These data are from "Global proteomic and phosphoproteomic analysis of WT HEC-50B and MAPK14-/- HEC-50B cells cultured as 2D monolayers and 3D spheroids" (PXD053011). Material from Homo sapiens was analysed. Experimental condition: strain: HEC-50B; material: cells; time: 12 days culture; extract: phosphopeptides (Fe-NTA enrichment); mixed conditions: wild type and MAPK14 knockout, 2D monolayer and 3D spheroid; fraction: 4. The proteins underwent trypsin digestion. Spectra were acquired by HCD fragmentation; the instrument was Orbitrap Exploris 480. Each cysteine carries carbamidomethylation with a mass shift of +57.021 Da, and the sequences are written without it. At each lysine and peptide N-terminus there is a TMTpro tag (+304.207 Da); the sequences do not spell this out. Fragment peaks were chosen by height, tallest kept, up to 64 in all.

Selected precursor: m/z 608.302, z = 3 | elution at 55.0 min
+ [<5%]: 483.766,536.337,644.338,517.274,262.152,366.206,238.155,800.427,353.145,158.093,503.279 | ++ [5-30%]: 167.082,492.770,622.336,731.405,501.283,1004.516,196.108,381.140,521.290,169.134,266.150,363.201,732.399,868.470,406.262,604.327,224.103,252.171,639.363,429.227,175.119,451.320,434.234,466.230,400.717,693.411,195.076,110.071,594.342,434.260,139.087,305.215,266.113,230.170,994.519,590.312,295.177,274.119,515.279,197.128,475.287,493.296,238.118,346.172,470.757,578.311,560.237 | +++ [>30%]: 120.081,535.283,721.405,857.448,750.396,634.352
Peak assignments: 175.119 [y1]; 262.152 [y2]; 363.201 [y3]; 434.234 [y4]; 535.283 [y5]; 634.352 [y6]; 731.405 [y7]; 366.206 [y7++]; 406.262 [b1]; 493.296 [b2]; 721.405 [b4]; 868.470 [b5]; 158.093 [y1-NH3]; 346.172 [y3-NH3]; 517.274 [y5-H2O]; 800.427 [y8-H3PO4]; 400.717 [y8-H3PO4++]; 857.448 [y9-H3PO4]; 429.227 [y9-H3PO4++]; 1004.516 [y10-H3PO4]; 475.287 [b2-H2O]; 590.312 [b3-H2O]; 994.519 [b7-H3PO4]; 693.411 [a4]; 169.134 [int. PV-CO]; 197.128 [int. PV]; 120.081 [immonium F]; 305.215 [intact tag]
Assignment: TSDIFGS(ph)PVTATSR [99%]
PTMs: phosphorylation on S7
Molecular formula: C69[13C]7H125N18[15N]2O29P
Theoretical neutral mass: 1821.8834 Da
Share of listed intensity explained: 55%
Backbone bonds with an ion: 11 of 13
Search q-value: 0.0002
From protein: Jupiter microtubule associated homolog 2 (JPT2, Q9H910)
Protein positions: 91-104
Taxon: Homo sapiens
Observed mass: 1821.884 Da